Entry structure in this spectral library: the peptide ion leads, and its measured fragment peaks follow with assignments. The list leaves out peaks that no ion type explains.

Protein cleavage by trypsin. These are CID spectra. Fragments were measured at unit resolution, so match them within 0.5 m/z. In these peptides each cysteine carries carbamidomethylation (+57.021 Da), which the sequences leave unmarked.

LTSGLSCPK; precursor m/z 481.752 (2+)
187.1 9 a2
215.0 24 b2
244.1 14 y2
284.1 8 b3-H2O
374.7 17 y7^2
404.2 11 y3
491.2 20 y4
661.3 13 y6
719.4 7 b7
748.4 100 y7
749.3 35 y7 M+1
Certainty: 0.98